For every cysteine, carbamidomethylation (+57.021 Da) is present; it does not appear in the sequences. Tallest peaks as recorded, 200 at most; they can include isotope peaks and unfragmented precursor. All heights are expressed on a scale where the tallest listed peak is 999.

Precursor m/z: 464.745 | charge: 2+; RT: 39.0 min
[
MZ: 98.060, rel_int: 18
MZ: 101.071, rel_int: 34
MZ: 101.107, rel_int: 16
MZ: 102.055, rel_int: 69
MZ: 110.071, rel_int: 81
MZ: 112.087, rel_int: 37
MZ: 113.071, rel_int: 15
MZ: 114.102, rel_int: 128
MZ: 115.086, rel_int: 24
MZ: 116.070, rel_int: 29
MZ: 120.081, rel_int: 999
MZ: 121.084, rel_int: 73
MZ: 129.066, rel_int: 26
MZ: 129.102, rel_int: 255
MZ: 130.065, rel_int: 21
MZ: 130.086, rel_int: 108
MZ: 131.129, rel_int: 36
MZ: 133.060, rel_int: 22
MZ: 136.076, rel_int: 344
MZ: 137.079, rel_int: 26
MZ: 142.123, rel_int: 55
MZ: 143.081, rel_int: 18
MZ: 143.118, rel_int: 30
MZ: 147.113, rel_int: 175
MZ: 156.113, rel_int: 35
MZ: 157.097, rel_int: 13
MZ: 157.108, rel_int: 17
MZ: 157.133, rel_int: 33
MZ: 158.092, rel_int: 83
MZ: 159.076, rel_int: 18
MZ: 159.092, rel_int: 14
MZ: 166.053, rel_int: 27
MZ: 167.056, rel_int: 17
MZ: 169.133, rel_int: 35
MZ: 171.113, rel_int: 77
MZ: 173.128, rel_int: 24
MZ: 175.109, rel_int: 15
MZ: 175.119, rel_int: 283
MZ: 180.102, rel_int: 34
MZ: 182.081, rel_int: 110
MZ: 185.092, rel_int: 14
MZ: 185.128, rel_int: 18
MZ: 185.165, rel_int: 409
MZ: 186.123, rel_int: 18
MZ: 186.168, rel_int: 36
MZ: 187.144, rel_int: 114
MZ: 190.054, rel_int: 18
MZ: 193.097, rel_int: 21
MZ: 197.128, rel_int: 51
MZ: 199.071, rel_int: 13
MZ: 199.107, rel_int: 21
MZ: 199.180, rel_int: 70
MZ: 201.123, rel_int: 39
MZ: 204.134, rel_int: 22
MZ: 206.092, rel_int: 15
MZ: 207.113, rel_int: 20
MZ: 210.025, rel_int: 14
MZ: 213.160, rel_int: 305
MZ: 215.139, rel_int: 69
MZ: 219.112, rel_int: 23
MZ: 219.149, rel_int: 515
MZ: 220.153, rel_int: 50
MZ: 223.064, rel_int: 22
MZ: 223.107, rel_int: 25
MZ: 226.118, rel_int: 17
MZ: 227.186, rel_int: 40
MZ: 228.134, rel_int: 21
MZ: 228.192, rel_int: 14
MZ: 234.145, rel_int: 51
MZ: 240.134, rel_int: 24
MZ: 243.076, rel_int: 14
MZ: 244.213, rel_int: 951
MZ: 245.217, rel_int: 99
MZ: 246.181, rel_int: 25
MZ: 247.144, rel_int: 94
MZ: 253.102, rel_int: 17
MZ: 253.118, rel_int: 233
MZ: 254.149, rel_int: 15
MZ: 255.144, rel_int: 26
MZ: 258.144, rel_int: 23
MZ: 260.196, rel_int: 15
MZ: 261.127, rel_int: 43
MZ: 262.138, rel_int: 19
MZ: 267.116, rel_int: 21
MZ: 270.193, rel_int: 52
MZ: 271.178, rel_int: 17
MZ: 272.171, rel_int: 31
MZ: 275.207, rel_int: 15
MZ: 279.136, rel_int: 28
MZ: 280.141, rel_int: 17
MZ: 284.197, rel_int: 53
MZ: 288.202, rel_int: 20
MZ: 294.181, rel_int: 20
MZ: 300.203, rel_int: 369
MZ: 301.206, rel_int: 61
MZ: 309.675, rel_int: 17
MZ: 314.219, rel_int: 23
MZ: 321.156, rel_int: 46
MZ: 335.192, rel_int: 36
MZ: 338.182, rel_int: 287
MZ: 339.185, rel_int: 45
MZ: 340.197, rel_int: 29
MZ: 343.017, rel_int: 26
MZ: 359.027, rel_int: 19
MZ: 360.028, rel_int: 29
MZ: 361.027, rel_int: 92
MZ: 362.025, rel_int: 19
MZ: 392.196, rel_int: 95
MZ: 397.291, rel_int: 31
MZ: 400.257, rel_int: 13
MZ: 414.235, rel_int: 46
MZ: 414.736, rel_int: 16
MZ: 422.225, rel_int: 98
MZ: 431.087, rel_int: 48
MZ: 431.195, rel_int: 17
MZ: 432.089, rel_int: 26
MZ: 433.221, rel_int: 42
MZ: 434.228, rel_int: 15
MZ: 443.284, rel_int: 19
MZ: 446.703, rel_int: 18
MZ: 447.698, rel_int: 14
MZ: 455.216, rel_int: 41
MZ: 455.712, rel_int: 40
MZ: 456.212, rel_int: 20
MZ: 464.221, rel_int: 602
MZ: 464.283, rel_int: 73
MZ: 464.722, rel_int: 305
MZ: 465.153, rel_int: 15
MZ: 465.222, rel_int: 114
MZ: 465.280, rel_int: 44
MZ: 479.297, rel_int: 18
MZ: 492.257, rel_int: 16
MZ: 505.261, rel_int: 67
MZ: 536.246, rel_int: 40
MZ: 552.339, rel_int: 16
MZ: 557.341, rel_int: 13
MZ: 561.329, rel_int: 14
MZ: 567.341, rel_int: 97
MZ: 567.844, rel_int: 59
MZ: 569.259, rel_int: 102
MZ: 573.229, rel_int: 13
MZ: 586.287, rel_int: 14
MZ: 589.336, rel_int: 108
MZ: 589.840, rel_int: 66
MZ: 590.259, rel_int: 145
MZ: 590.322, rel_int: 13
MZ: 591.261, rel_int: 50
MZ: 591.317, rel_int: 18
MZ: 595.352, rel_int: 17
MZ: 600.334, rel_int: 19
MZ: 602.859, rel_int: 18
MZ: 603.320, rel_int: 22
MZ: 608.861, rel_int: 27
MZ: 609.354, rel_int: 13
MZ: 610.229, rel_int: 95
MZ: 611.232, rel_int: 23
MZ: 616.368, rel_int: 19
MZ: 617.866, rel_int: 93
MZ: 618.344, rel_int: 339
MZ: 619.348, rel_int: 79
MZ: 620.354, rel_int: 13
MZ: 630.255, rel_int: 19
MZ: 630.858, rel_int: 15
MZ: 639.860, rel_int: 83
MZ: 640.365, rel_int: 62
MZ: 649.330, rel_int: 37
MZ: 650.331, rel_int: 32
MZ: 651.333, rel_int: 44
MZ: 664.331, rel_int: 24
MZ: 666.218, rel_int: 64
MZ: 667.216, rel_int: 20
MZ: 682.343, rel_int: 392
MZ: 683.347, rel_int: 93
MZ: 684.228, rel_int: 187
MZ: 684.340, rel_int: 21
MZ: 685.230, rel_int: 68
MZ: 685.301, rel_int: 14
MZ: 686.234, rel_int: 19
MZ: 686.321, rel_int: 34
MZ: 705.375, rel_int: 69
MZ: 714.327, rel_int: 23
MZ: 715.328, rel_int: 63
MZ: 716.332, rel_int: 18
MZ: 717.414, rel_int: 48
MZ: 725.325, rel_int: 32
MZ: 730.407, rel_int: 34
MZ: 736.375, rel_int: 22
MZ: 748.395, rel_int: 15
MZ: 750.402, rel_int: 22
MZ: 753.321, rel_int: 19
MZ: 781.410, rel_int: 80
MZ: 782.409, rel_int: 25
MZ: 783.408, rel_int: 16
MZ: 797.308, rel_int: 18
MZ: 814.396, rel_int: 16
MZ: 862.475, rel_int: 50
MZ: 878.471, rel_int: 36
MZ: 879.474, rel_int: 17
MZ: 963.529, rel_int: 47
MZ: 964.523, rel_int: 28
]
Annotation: 147.11 y1 +K, 234.15 y2 +S, 335.19 y3 +T, 422.23 y4 +S, 569.26 y5 +M(ox), 682.34 y6 +L, 781.41 y7 +V, 247.14 b2 +FV, 129.10 y1-H2O, 130.09 y1-NH3, 505.26 y5-CH4SO, 618.34 y6-CH4SO, 664.33 y6-H2O, 717.41 y7-CH4SO, 219.15 a2, 101.11 immonium K, 120.08 immonium F, 121.08 immonium F iso1, 220.15 a2 iso1, 619.35 y6-CH4SO iso1, 620.35 y6-CH4SO iso2, 683.35 y6 iso1, 782.41 y7 iso1, 783.41 y7 iso2
Best hit: FVLM(ox)STSK (99%)
Mods: oxidation on M4; Molecular formula: C41H69N9O13S; Bonds covered: 7 of 7; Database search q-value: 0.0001; Measured neutral mass: 927.475 Da; Order taken from the database: none

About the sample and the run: The sample was sourced from Entamoeba histolytica HM-1:IMSS. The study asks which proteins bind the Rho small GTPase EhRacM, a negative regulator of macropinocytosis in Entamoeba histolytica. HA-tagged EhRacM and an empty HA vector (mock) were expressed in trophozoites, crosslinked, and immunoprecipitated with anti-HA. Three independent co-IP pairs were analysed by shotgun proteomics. Conditions of this sample: strain: HM-1:IMSS; material: trophozoites; genotype: empty vector (pEhEx-HA mock); treatment: DSP crosslinking; medium: BIS medium; extract: anti-HA co-immunoprecipitation eluate. Protease: trypsin. Instrument used: Orbitrap Fusion Lumos.